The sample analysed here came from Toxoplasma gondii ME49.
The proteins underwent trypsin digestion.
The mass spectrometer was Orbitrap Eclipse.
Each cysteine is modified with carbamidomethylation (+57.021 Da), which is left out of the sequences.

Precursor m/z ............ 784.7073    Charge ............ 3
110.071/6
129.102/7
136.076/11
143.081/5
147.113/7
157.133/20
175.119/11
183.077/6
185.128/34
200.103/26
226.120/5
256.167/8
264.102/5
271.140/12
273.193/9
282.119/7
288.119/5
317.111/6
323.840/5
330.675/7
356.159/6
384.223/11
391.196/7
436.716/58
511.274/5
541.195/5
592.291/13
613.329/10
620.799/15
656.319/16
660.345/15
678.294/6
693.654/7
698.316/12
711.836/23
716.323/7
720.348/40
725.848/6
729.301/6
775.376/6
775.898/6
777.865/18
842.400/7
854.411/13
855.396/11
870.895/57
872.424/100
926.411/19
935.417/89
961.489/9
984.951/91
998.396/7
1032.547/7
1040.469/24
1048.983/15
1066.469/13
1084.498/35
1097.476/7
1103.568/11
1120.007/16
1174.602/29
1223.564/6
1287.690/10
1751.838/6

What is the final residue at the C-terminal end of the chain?
Arginine, R.

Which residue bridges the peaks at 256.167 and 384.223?
Observed 128.056, residue mass 128.059, matched to glutamine (Q).

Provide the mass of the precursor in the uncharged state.
That works out to 2351.100 Da: (m/z − 1.00728) × 3.

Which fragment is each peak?
143.08: int. AA; 157.13: a2; 175.12: y1; 185.13: b2; 200.10: int. AQ; 226.12: int. AGP; 256.17: b3; 271.14: int. AAQ; 330.68: y5^2; 384.22: b4; 436.72: y7^2; 592.29: y10^2; 620.80: y11^2; 656.32: y12^2; 660.35: y5; 698.32: int. PDEEAR; 711.84: y13-NH3^2; 720.35: y13^2; 775.38: y6; 777.87: y14^2; 854.41: y7-H2O; 855.40: y7-NH3; 870.90: y16^2; 872.42: y7; 926.41: y17-H2O^2; 935.42: y17^2; 984.95: y18^2; 1040.47: y19-NH3^2; 1048.98: y19^2; 1084.50: y20^2; 1120.01: y21^2; 1223.56: y11-NH3

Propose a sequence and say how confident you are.
1) LAAQVEGEDQAGPVDPDEEARR (0.99)

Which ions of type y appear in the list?
y1, y5, y6, y7, y10, y11, y12, y13, y14, y16, y17, y18, y19, y20 and y21.

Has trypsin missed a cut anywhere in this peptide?
Count: 1. Location: after R21.

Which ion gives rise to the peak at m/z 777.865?
The annotation at m/z 777.865 is y14^2, which stands for the last 14 residues (DQAGPVDPDEEARR), charge 2+.

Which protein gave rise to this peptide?
Dynein heavy chain, cytoplasmic (TGME49_294550, S8FCG7), residues 3305 to 3326.